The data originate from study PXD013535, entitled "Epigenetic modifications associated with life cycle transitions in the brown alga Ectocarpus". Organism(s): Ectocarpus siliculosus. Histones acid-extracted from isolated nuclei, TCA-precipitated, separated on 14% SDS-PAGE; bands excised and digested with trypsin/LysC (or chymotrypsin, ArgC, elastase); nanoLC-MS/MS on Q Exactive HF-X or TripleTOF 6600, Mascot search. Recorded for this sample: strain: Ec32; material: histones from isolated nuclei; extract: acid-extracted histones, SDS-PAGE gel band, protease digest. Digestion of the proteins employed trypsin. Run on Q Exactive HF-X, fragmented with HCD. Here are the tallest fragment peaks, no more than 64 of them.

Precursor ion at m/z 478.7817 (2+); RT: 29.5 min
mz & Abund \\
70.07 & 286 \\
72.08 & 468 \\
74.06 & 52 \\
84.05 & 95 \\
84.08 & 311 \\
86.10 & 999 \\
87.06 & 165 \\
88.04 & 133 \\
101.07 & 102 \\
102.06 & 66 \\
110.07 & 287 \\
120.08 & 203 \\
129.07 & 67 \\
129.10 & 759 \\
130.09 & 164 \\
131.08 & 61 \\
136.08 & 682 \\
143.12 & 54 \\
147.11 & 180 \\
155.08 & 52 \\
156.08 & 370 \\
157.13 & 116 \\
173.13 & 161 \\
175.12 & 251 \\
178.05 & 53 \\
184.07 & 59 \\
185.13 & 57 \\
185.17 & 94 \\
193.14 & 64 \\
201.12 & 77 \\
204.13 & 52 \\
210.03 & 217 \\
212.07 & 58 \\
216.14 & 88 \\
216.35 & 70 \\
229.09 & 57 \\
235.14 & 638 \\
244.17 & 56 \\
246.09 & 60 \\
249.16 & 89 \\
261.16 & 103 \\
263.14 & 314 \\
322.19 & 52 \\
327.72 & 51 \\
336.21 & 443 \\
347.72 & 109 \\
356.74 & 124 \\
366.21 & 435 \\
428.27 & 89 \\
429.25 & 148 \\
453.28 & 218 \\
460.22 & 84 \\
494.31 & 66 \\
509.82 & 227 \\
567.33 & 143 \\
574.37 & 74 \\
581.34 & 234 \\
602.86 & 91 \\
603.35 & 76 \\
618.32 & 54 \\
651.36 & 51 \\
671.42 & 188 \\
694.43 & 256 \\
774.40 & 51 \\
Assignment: VYLSKPLH
Match probability: 99%
Elemental formula: C46H73N11O11
Theoretical neutral mass: 955.5491 Da
Precursor mass error: -0.3 ppm
Share of listed intensity explained: 51%
Bonds covered: 6 of 7
Protein: N-acetyltransferase domain-containing protein (Esi_0444_0002, D7G199)
Protein positions: 343-350
Order not fixed by the main ion series: P6-L7
Ion assignments: y1 (156.08); y3 (366.21); y4 (494.31); y5 (581.34); y6 (694.43); y6²⁺ (347.72); y7²⁺ (429.25); b2 (263.14); a2 (235.14); internal-LS-CO (173.13); internal-LS (201.12); internal-SK (216.14); imm. P (70.07); imm. V (72.08); imm. K-NH3 (84.08); imm. L/I (86.10); imm. H (110.07); imm. Y (136.08)